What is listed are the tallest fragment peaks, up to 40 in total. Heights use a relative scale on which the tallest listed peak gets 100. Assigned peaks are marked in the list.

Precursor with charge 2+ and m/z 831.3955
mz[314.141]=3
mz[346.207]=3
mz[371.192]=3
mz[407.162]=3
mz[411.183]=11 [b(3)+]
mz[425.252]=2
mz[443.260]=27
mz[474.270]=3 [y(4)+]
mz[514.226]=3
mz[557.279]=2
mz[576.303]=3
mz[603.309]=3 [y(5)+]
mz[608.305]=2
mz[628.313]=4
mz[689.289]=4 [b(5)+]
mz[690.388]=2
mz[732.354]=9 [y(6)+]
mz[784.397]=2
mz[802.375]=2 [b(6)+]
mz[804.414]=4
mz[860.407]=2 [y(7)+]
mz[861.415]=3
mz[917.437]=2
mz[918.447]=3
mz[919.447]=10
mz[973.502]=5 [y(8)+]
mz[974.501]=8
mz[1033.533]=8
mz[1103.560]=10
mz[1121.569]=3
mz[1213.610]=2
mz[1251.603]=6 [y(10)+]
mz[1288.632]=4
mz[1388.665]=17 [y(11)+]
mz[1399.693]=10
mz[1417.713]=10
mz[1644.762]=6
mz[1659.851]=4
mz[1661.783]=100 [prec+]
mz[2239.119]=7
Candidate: C(cam)LHMFLQEEAIDR, 99%
Formula: C71H112N20O22S2
Precursor mass error: +3.8 ppm
Matched intensity: 51%
Bond coverage: 7 of 12
Species: Mus musculus
Residues the ladder does not order: C1-L2, M4-F5, A10-R13

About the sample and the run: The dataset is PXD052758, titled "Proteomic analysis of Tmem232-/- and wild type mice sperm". Sample source (organism): Mus musculus. Experimental condition: material: sperm from caudal epididymis; time: 8 weeks old; multiplexed genotypes: Tmem232 knockout and wild type. Proteins were subjected to digestion with trypsin. Tandem mass spectra were obtained on timsTOF Pro. These are deconvoluted peaks, so an ion of higher charge, the precursor included, can appear at its 1+ m/z.